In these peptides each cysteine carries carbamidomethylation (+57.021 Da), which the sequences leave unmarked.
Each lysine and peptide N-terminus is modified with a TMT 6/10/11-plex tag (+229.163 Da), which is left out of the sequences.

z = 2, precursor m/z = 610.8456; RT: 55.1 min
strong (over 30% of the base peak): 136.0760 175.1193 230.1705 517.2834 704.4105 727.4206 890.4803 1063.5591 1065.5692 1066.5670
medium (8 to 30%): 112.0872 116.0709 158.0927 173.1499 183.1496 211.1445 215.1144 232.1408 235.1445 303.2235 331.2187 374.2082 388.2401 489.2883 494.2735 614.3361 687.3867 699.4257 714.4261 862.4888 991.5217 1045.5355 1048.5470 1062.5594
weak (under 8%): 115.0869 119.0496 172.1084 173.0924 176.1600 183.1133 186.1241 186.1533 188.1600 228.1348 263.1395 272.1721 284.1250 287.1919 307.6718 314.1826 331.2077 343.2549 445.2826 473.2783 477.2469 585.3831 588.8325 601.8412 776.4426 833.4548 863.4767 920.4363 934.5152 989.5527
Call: TGEPLYVGR - 0.99
Molecular formula: C52[13C]4H90N13[15N]O16
Calculated monoisotopic mass: 1219.6764 Da
Precursor mass error: +0.2 ppm
Observed mass: 1219.677 Da
What each peak is: 112.0872 = imm. R-17 | 136.0760 = imm. Y | 158.0927 = y(1)-17 | 175.1193 = y(1) | 183.1496 = internal-PL-28 | 211.1445 = internal-PL | 215.1144 = y(2)-17 | 230.1705 = cleaved tag | 232.1408 = y(2) | 235.1445 = internal-YV-28 | 263.1395 = internal-YV | 284.1250 = internal-GEP | 303.2235 = a(1) | 314.1826 = y(3)-17 | 331.2077 = y(3) | 331.2187 = b(1) | 374.2082 = internal-PLY | 388.2401 = b(2) | 473.2783 = internal-PLYV | 477.2469 = y(4)-17 | 489.2883 = a(3) | 494.2735 = y(4) | 517.2834 = b(3) | 601.8412 = precursor-18^2 | 614.3361 = b(4) | 687.3867 = y(6)-17 | 699.4257 = a(5) | 704.4105 = y(6) | 727.4206 = b(5) | 833.4548 = y(7) | 862.4888 = a(6) | 890.4803 = b(6) | 989.5527 = b(7)

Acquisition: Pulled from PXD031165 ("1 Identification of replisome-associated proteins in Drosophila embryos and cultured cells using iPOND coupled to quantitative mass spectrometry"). Biological source: Drosophila melanogaster. The sample: extract: iPOND streptavidin pull-down of EdU-labelled nascent chromatin; multiplexed conditions: EdU pulse and thymidine chase replicates. The protease here was trypsin. Fragmentation method: HCD.